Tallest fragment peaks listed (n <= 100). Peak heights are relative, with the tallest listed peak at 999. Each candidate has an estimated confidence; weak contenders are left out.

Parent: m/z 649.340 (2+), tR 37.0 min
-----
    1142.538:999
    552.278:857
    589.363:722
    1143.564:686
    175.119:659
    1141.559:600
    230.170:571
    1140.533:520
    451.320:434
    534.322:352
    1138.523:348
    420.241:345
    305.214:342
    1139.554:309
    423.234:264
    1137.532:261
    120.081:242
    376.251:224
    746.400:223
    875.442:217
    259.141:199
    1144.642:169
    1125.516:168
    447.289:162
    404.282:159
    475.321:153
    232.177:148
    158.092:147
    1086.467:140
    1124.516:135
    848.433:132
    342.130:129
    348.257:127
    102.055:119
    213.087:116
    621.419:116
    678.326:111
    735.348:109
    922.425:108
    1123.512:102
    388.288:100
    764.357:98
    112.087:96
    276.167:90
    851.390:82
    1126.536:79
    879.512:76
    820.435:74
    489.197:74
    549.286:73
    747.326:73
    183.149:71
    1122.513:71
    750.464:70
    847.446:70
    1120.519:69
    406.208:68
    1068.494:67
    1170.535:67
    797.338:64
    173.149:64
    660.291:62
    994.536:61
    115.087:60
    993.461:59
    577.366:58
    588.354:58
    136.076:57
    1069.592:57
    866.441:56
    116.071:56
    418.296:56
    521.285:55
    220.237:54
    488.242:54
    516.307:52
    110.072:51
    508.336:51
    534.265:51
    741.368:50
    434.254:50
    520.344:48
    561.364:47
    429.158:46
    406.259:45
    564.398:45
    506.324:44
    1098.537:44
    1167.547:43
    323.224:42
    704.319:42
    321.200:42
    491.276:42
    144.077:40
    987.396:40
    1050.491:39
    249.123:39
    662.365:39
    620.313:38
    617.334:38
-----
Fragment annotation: 175.12 [y1 +R] | 276.17 [y2 +T] | 423.23 [y3 +F] | 552.28 [y4 +E] | 764.36 [y6 +PD] | 851.39 [y7 +S] | 922.43 [y8 +A] | 376.25 [b1 +[TMTpro]-A] | 447.29 [b2 +A] | 534.32 [b3 +S] | 746.40 [b5 +PD] | 875.44 [b6 +E] | 158.09 [y1-NH3] | 259.14 [y2-NH3] | 406.21 [y3-NH3] | 534.27 [y4-H2O] | 747.33 [y6-NH3] | 516.31 [b3-H2O] | 348.26 [a1] | 506.32 [a3] | 847.45 [a6] | 342.13 [int PDE] | 429.16 [int SPDE] | 489.20 [int PDEF] | 102.06 [imm. E] | 112.09 [imm. R-NH3] | 120.08 [imm. F] | 305.21 [whole tag]
Call: [TMTpro]-AASPDEFTR (99%)
PTMs: a TMTpro tag on the N-terminus; Elemental formula: C50[13C]7H89N13[15N]2O19; Matched intensity: 34%; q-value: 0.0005; Observed mass: 1296.665 Da

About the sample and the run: The sample was prepared from Arabidopsis thaliana. Recorded for this sample: material: seedlings; medium: MS solid medium. Protein cleavage by trypsin. Spectra were acquired by HCD fragmentation; the instrument was Q Exactive HF.